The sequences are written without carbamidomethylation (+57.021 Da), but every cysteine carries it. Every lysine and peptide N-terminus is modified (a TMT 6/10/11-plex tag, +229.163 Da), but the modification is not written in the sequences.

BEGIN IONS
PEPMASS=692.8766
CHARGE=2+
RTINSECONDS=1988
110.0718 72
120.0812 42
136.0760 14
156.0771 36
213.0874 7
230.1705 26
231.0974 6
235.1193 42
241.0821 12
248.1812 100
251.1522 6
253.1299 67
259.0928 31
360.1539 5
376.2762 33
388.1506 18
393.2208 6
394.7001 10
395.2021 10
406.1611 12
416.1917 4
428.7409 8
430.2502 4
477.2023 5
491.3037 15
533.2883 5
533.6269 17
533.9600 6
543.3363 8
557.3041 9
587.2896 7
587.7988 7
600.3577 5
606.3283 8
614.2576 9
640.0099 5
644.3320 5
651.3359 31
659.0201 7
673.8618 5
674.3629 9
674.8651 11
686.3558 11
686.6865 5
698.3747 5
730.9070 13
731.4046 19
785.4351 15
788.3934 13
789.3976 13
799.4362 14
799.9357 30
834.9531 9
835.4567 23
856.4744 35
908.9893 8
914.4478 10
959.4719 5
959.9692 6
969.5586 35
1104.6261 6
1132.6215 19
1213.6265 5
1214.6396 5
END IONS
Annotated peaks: y1 +H 156.0771 | y2 +P 253.1299 | y3 +Y 416.1917 | b2 +EA 430.2502 | b3 +L 543.3363 | b4 +G 600.3577 | b6 +GQ 785.4351 | b7 +A 856.4744 | b8 +L 969.5586 | b9 +Y 1132.6215 | y2-H2O 235.1193 | a9 1104.6261 | imm. H 110.0718 | imm. Y 136.0760 | cleaved tag 230.1705
Putative peptide: EALGGQALYPH
ID confidence: near certain, 99%
Lower-ranked matches: -
Mods: only the fixed ones | Monoisotopic mass: 1383.7350 Da | Precursor error: +2.7 ppm | Matched intensity: 37% | Protein match: Heterogeneous nuclear ribonucleoprotein U-like 1 (Hnrnpul1, D4A962) | Protein positions: 363-373 | Species: Rattus norvegicus | Precursor neutral mass: 1383.739 Da | Cleavage: one end was not made by the enzyme | Order not shown by the fragments: E1-A2, G5-Q6

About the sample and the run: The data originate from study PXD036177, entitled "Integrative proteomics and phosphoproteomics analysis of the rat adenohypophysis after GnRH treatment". Taxon: Rattus norvegicus. The sample: material: adenohypophysis; multiplexed conditions: negative control and GnRH (gonadorelin) treated. The digest was prepared with trypsin. Recorded with HCD fragmentation (instrument: Q Exactive HF).